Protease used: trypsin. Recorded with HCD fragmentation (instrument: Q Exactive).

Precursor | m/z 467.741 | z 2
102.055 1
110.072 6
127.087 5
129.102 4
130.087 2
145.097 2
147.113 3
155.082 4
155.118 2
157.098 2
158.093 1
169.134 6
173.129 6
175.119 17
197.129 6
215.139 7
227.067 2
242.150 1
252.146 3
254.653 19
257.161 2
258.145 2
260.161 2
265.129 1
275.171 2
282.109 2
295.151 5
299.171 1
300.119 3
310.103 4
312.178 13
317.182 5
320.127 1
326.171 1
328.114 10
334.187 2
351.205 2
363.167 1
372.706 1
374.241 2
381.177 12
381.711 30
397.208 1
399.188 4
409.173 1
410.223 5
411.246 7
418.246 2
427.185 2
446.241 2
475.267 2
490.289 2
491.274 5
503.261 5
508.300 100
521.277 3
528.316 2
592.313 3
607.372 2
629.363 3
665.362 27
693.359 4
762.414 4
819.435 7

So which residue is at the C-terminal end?
Arginine, symbol R.

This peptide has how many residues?
Its length is 8 residues.

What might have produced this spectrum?
[Gln->pyro-Glu]-QDTVPVHR
Reliability: very strong
Lower-ranked matches: nothing close

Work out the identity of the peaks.
y1 175.119
y2 312.178
y3 411.246
y4 508.300
y4^2 254.653
y5 607.372
b2 227.067
b3 328.114
b4 427.185
y1-NH3 158.093
y2-NH3 295.151
y4-H2O 490.289
y4-NH3 491.274
b3-H2O 310.103
b4-H2O 409.173
a3 300.119
a4 399.188
int. VP-CO 169.134
int. VP 197.129
int. PVH 334.187
imm. H 110.072

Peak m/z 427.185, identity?
m/z: 427.185 | Ion: b4 | Description: the first 4 residues (QDTV), charge 1+

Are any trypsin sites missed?
There are none.

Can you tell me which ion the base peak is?
m/z 508.300: y4, the last 4 residues (PVHR), charge 1+.